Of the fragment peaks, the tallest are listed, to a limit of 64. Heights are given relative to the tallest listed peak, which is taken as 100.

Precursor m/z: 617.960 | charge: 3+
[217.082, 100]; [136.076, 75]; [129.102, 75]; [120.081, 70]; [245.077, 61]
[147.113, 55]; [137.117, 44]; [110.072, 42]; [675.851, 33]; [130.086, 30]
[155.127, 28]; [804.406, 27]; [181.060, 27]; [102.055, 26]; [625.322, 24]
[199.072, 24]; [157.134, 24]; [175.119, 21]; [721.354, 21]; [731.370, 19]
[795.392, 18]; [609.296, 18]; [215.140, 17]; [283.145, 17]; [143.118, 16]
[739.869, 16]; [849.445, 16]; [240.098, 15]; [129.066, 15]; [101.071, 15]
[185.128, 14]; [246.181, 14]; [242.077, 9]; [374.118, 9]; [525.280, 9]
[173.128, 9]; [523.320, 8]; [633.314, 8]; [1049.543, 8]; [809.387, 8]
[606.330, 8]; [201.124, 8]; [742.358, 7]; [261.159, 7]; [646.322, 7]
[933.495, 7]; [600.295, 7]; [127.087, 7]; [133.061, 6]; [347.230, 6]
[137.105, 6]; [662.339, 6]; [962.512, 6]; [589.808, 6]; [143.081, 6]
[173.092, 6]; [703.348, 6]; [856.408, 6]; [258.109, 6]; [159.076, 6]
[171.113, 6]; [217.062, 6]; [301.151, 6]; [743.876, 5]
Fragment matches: 147.113 = y1, 246.181 = y2, 347.230 = y3, 606.330 = y5, 721.354 = y6, 849.445 = y7, 525.280 = y9++, 589.808 = y10++, 625.322 = y11++, 675.851 = y12++, 739.869 = y13++, 804.406 = y14++, 245.077 = b2, 374.118 = b3, 129.102 = y1-H2O, 130.086 = y1-NH3, 703.348 = y6-H2O, 731.370 = y13-NH3++, 795.392 = y14-H2O++, 217.082 = a2, 301.151 = int(QTA), 101.071 = Q immonium, 102.055 = E immonium
Best candidate: DEEQTAESIKN[Deamidated]QMTVK
Probability: 0.95
Mods: deamidation on N11
Formula: C75H126N20O32S
Monoisotopic mass: 1850.8568 Da
Share of listed intensity explained: 49%
From protein: DNA replication licensing factor MCM6 (MCM6, Q14566)
Protein's organism: Homo sapiens
Neutral mass: 1850.858 Da

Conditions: Organism(s): Homo sapiens. Recorded for this sample: material: formalin-fixed paraffin-embedded tumor tissue; clinical group: diffuse large B-cell lymphoma; mixed: patient tumor and super-SILAC cell line standard; extract: tryptic peptides, strong anion exchange fractionation. Enzymatic digestion was performed using trypsin. Fragmented using HCD.